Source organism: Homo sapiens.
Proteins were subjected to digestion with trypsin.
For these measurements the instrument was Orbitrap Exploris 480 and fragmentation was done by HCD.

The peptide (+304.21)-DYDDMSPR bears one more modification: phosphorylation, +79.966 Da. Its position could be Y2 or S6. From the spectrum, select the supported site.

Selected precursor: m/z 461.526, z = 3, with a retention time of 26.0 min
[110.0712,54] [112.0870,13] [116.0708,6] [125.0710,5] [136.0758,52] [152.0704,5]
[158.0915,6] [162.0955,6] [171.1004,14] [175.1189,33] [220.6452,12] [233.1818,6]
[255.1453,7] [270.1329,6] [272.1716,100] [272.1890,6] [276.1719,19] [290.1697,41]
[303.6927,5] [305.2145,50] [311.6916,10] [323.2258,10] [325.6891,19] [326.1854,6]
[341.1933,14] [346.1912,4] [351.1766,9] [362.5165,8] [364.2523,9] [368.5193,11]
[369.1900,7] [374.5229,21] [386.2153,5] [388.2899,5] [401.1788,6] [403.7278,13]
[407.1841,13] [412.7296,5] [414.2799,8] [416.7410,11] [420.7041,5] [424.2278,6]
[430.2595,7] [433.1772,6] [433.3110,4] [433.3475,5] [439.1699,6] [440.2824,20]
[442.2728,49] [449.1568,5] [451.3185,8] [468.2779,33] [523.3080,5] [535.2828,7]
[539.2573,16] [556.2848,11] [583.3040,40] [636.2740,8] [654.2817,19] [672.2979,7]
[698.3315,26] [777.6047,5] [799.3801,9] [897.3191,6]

The answer is S6, corresponding to (+304.21)-DYDDMS(+79.97)PR. It is S6, and not Y2, that fits y3 at 439.1699, b2 at 583.3040 and b3 at 698.3315.

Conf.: very likely, 95%
Not ruled out: (+304.21)-YDDDMS(+79.97)PR - long shot, 5%
Labelled peaks under the best match: 272.1716 -> y2 | 136.0758 -> Imm-Y | 305.2145 -> tag ion | 583.3040 -> b2 | 175.1189 -> y1 | 698.3315 -> b3 | 341.1933 -> y3-H3PO4 | 171.1004 -> y3-H3PO4(2+) | 112.0870 -> Imm-R-NH3 | 255.1453 -> y2-NH3 | 439.1699 -> y3 | 433.1772 -> y7-H3PO4(2+) | 158.0915 -> y1-NH3